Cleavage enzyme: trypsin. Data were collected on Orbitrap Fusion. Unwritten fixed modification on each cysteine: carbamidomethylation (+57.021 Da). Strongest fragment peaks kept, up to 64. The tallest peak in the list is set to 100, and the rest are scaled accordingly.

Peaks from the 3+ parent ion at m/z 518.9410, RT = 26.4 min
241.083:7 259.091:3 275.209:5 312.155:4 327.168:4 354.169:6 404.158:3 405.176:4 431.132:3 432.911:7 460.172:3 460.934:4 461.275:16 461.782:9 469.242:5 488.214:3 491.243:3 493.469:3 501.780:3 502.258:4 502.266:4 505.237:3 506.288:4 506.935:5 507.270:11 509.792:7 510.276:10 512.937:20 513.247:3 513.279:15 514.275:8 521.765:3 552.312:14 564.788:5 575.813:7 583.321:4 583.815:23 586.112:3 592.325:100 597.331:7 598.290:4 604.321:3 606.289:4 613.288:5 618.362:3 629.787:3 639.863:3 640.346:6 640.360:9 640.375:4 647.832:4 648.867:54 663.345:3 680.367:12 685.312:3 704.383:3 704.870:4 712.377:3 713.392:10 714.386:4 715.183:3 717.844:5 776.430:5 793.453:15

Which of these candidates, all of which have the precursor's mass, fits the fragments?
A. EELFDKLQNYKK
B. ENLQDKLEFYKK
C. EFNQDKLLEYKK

The answer is A, EELFDKLQNYKK. b and y ions matched to peaks: 11 for A, 4 for B and 4 for C.

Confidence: 99%
Peaks accounted for: 275.209 = y2, 552.312 = y4, 680.367 = y5, 793.453 = y6, 461.275 = y7^2+, 592.325 = y9^2+, 648.867 = y10^2+, 432.911 = y10^3+, 713.392 = y11^2+, 259.091 = b2, 502.258 = b8^2+, 704.870 = b11^2+, 663.345 = y5-NH3, 776.430 = y6-NH3, 509.792 = y8-H2O^2+, 510.276 = y8-NH3^2+, 583.321 = y9-H2O^2+, 583.815 = y9-NH3^2+, 639.863 = y10-H2O^2+, 640.360 = y10-NH3^2+, 704.383 = y11-H2O^2+, 241.083 = b2-H2O, 354.169 = b3-H2O, 512.937 = parent-H2O^3+